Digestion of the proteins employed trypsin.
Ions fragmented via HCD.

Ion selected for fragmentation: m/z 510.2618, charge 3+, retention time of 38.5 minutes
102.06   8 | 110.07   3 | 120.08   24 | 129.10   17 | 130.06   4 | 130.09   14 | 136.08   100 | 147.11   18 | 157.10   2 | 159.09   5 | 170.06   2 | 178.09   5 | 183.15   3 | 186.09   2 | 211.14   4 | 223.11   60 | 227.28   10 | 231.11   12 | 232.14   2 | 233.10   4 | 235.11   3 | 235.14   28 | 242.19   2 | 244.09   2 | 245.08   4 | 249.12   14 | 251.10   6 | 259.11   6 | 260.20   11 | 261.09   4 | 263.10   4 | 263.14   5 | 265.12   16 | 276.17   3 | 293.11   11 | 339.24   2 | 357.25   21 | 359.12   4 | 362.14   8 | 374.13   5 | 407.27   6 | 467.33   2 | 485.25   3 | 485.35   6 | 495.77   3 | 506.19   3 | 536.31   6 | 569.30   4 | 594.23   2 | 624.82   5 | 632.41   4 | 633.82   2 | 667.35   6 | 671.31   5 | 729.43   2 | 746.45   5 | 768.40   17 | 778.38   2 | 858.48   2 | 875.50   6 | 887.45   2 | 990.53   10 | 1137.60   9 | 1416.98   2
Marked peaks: 147.11: y1+, 260.20: y2+, 357.25: y3+, 485.35: y4+, 632.41: y5+, 746.45: y6+, 875.50: y7+, 990.53: y8+, 495.77: y8++, 1137.60: y9+, 569.30: y9++, 633.82: y10++, 263.14: b2+, 129.10: y1-H2O+, 130.09: y1-NH3+, 242.19: y2-H2O+, 339.24: y3-H2O+, 467.33: y4-H2O+, 729.43: y6-NH3+, 858.48: y7-NH3+, 624.82: y10-H2O++, 235.14: a2+, 183.15: internal PL-CO, 211.14: internal PL, 235.11: internal FD-CO, 244.09: internal EN, 245.08: internal DE, 263.10: internal FD, 265.12: internal YE-CO, 276.17: internal FK, 293.11: internal YE, 359.12: internal DEN, 506.19: internal FDEN, 102.06: imm E, 120.08: imm F, 136.08: imm Y
First choice: VYEFDENFKPLK
Match probability: 50%
Could also be: VYEFDENFKPIK (confidence 50%)
The I/L forms fit the peaks equally well.